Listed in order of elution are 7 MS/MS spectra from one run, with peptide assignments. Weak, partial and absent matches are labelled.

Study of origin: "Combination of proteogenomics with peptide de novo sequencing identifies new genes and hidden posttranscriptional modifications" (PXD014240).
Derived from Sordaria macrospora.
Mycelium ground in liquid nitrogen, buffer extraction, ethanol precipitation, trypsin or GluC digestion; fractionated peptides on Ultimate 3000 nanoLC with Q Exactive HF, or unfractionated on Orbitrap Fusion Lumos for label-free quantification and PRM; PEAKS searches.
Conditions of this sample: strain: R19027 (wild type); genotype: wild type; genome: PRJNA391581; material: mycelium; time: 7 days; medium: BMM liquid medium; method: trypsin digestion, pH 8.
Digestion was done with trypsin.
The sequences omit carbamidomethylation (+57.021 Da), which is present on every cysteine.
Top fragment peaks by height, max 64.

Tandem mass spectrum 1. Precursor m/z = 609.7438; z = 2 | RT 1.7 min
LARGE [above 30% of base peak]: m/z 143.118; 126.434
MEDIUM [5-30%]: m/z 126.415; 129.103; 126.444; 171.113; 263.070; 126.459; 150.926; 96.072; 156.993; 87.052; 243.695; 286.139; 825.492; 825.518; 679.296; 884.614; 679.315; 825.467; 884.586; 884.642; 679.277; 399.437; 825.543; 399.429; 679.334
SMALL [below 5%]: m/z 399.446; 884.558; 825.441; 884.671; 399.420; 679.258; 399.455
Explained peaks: no assignments
Call: none found

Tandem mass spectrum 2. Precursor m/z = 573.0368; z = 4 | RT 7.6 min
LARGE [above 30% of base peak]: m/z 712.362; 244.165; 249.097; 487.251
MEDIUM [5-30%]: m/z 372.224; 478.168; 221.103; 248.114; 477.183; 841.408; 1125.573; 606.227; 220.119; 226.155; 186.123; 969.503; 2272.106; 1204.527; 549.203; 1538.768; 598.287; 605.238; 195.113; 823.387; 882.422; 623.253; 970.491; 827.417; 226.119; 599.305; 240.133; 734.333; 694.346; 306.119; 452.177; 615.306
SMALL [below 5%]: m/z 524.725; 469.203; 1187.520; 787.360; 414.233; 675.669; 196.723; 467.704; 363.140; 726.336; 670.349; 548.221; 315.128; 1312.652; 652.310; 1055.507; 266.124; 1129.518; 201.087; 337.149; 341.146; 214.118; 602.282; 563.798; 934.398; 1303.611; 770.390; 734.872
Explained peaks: int(GK) 186.123, int(AE) 201.087, int(NV) 214.118, int(PQ) 226.119, y2-18 226.155, y2 244.165, b2-18 248.114, b2-17 249.097, b2 266.124, b3-17 306.119, int(AEN) 315.128, b4-17 363.140, y4 372.224, int(GVKE) 414.233, b10-17^2 467.704, int(EPQN) 469.203, b5-18 477.183, b5-17 478.168, b11-17^2 524.725, b6-18 548.221, b6-17 549.203, b13-18^2 602.282, b7-18 605.238, b7-17 606.227, b7 623.253, b14-17^2 652.310, y7-17 694.346, b8-17 734.333, y8-17 823.387, b10-17 934.398, b13-17 1204.527, b14-17 1303.611
Call: QHGGDAGKAENVGVKEPQNGAPK selected as M+1 (confidence 0.35)

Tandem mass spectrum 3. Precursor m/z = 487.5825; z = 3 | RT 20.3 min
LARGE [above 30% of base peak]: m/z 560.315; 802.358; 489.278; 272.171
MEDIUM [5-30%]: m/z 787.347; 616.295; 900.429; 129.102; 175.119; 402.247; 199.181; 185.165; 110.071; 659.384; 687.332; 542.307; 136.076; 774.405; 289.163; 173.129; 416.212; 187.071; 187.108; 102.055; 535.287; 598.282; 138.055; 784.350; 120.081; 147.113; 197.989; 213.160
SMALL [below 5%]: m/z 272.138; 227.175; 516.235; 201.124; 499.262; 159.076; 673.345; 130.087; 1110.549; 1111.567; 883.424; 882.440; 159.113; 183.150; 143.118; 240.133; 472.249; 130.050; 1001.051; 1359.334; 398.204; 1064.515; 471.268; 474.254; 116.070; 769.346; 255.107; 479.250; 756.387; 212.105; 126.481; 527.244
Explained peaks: no assignments
Call: not identified

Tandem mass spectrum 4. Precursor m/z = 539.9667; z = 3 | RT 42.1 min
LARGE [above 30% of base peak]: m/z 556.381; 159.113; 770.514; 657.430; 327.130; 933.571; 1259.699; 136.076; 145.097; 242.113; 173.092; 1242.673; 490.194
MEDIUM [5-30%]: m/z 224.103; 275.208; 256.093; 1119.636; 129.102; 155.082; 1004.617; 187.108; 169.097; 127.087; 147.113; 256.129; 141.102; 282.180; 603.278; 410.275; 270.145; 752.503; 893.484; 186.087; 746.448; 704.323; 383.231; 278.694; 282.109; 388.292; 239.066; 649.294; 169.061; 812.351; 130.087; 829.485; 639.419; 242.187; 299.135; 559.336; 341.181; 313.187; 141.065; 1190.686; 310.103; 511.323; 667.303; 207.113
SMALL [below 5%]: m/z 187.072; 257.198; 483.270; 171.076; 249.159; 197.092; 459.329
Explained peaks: no assignments
Call: no peptide assigned

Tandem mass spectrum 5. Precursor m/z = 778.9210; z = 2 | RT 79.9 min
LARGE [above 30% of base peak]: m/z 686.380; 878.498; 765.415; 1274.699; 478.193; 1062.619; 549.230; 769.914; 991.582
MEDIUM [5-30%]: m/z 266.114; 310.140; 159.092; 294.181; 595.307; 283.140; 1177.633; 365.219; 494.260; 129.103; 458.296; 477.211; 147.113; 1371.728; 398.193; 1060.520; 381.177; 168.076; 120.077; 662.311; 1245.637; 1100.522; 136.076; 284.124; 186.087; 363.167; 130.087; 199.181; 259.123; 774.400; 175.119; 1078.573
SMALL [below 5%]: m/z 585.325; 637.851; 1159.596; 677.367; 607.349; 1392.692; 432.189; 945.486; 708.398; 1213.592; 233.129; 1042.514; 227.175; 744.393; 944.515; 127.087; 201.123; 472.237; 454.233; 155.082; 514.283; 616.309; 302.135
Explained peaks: no assignments
Call: no reliable match

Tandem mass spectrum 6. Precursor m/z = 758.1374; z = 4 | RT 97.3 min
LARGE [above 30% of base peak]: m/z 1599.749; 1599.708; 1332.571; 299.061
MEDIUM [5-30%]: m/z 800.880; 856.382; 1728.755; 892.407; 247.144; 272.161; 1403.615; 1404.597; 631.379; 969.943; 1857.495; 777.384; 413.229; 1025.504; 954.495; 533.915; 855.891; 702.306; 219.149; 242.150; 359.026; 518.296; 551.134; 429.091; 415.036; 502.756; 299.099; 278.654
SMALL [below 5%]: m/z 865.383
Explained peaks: no assignments
Call: no reliable match

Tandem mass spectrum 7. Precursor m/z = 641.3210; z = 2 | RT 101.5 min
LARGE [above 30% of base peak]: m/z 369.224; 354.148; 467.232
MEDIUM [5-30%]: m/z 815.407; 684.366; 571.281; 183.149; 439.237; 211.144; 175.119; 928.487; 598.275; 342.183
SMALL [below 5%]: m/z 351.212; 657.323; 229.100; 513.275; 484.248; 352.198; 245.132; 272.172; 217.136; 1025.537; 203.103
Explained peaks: no assignments
Call: unidentified